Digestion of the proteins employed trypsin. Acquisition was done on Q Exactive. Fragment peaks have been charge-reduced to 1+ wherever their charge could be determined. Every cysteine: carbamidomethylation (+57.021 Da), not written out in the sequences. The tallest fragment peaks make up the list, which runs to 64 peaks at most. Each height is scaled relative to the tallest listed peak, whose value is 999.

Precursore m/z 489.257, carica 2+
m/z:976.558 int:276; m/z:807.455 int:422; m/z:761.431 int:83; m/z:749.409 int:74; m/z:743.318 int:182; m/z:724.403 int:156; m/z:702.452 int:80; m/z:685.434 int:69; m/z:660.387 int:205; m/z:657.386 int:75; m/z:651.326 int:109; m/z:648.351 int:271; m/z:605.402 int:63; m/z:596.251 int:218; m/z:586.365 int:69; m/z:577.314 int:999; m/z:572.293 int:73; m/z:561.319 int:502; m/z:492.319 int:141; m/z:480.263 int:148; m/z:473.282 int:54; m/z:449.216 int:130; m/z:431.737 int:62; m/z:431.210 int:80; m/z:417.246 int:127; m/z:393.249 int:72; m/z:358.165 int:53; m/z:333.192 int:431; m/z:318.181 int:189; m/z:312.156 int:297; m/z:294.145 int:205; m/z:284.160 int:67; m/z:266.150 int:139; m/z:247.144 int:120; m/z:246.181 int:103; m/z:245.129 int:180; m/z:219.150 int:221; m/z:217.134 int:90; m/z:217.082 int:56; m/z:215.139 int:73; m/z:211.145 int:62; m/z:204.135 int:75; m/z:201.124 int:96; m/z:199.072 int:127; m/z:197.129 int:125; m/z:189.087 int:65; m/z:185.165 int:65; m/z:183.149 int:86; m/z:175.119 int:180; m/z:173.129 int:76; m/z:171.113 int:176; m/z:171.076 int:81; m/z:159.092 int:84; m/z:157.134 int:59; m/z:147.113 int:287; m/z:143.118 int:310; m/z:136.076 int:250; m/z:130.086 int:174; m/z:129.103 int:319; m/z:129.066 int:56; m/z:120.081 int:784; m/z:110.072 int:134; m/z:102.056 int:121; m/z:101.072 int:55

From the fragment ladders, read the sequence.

The precursor m/z of 489.257 at charge 2+ translates to a neutral mass of 976.499 Da.

y fragments, read from the C-terminus, starting with one water and one proton (19.018):
y1 147.113: +128.095 = K
y2 333.192: +186.079 = W
y3 480.263: +147.071 = F
y4 577.314: +97.051 = P
y5 648.351: +71.037 = A
y6 761.431: +113.080 = L/I
Mass difference, last y ion to MH+: 216.08 = possibly D + T, or E + S (order not shown)

Result: [216.08]LAPFWK, incomplete where a mass is shown. L = Leu or Ile.

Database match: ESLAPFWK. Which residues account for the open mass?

216.08 = ES (calculated 216.075)
The peptide's calculated mass is 976.502 Da.

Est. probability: 99%
Fragment ions: 147.113 y1, 333.192 y2, 480.263 y3, 577.314 y4, 648.351 y5, 761.431 y6, 217.082 b2, 129.103 y1-H2O, 130.086 y1-NH3, 199.072 b2-H2O, 312.156 b3-H2O, 102.056 a1, 189.087 a2, 431.210 PFW internal, 120.081 F immonium, 159.092 W immonium